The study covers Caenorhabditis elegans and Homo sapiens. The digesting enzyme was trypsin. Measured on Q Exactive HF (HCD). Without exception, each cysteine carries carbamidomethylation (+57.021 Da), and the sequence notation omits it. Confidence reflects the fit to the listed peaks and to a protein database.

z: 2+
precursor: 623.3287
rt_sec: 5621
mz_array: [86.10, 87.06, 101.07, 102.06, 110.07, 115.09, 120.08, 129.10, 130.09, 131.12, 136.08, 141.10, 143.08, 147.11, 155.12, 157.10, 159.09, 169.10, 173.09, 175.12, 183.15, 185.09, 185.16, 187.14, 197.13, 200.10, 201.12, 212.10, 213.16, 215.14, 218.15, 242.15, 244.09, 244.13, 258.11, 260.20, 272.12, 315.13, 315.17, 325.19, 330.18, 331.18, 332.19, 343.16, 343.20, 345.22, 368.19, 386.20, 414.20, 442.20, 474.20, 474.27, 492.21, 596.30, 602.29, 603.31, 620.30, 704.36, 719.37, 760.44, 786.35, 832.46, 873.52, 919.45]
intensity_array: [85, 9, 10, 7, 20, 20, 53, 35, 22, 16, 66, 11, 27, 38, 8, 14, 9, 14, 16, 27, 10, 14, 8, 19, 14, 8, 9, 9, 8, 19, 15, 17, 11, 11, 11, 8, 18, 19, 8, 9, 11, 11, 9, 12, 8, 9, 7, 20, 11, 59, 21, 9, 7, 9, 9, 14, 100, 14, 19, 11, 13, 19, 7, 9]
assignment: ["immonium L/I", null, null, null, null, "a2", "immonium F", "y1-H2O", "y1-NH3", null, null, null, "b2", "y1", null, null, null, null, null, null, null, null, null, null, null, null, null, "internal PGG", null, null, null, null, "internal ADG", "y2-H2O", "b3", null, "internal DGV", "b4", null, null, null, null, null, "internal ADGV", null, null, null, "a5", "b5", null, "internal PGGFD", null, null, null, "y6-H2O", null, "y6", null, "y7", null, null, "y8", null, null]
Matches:
- AADGVIVPGGFDK, very strong
Theoretical neutral mass: 1244.6401 Da
Precursor mass error: +2.2 ppm
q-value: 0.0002
From protein: CTP synthase (ctps-1, A0A8S4QD99)
Position in protein: 390-402
Taxon: Caenorhabditis elegans
Observed mass: 1244.643 Da